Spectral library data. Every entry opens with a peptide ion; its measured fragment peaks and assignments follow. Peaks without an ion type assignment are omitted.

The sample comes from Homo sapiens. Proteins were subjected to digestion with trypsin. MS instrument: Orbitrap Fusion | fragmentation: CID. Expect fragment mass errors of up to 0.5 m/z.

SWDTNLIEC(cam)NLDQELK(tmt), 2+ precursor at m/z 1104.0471
376.2	112	y1
489.2	107	y2
618.4	92	y3
699.3	144	b6-H2O
746.4	122	y4
861.4	237	y5
974.5	122	y6
1248.5	321	y8
1329.5	135	b11-NH3
1377.6	999	y9
1378.6	113	y9 isotope
1443.6	116	b12-H2O
1461.6	98	b12
1490.7	313	y10
1491.7	94	y10 isotope
1718.6	80	b14
1814.7	79	b15-NH3
1831.7	147	b15
Conf.: firm

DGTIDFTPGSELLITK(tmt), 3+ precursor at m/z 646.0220
295.8	50	y3++
369.2	29	b4-H2O
376.3	667	y1
377.2	160	y1 isotope
387.1	30	b4
477.3	751	y2
478.3	220	y2 isotope
502.1	27	b5
590.4	289	y3
591.4	144	y3 isotope
593.8	79	y9++
617.5	82	b12++
631.3	49	b6-H2O
649.2	45	b6
673.8	158	b13++
703.6	45	y4
730.7	896	b14++
750.3	102	b7
775.9	92	y12++
781.2	999	b15++
1120.4	25	b11
1233.5	62	b12
1346.6	85	b13
Conf.: firm

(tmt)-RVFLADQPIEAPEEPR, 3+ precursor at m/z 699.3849
272.2	175	y2
466.3	999	b6++
519.3	69	y9++
530.4	321	y4 or b7++
578.9	124	b8++
627.3	110	y5
635.4	181	b9++
735.5	150	b11++
827.3	171	y7
828.4	41	y7 isotope
848.6	91	b13++
913.1	544	b14++
931.5	121	b6
932.5	58	b6 isotope
940.4	48	y8
1037.5	151	y9
1038.4	53	y9 isotope
1059.6	160	b7
1060.5	40	b7 isotope
1165.5	163	y10
1166.6	56	y10 isotope
Conf.: firm